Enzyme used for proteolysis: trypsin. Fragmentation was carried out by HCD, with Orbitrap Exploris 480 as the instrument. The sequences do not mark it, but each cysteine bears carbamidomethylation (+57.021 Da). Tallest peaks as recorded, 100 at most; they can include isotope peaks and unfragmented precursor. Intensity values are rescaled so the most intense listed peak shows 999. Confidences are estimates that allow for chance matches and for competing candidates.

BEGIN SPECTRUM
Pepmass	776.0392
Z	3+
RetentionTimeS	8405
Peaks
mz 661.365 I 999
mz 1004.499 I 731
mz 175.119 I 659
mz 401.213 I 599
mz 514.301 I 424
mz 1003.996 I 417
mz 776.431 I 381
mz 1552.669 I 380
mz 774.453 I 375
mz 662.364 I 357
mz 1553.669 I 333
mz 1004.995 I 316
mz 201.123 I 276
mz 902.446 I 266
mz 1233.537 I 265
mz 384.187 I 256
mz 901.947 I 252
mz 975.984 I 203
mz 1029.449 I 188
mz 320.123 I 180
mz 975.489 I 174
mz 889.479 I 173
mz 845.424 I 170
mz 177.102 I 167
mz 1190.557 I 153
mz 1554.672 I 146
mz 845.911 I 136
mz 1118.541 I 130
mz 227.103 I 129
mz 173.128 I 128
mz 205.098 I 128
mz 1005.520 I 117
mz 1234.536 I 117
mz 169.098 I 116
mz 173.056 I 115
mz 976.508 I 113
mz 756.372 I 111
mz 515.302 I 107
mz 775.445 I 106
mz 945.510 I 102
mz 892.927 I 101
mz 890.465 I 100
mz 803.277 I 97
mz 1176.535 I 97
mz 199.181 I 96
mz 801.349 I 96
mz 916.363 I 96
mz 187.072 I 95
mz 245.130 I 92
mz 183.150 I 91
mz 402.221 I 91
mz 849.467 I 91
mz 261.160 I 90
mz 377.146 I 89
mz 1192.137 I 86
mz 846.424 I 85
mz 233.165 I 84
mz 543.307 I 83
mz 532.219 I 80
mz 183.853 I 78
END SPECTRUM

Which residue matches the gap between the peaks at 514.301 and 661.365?
Spacing 147.064 -> phenylalanine (F), residue mass 147.068.

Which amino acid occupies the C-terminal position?
R, that is, arginine.

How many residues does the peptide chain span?
Length: 20 residues.

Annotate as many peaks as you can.
175.119 [y1 +R], 401.213 [y3 +PE], 514.301 [y4 +L], 661.365 [y5 +F], 889.479 [y7 +DI], 1004.499 [y8 +D], 1190.557 [y10 +GE], 845.424 [y14²⁺], 901.947 [y15²⁺ +L], 975.489 [y16²⁺ +F], 1003.996 [y17²⁺ +G], 173.056 [b2 +DG], 320.123 [b3 +F], 377.146 [b4 +G], 1552.669 [b14], 384.187 [y3-NH3], 892.927 [y15-H2O²⁺], 1118.541 [b10-H2O], 1176.535 [b11-NH3], 177.102 [GF-CO internal], 187.072 [GE internal], 205.098 [GF internal], 227.103 [PE internal], 233.165 [FL-CO internal], 261.160 [FL internal], 402.221 [y3 isotope], 515.302 [y4 isotope], 662.364 [y5 isotope], 902.446 [y15²⁺ isotope], 975.984 [y16²⁺ isotope], 1553.669 [b14 isotope], 1554.672 [b14 2nd isotope]

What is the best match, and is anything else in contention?
DGFGFLIRDDGEDDIFLPER
Confidence: secure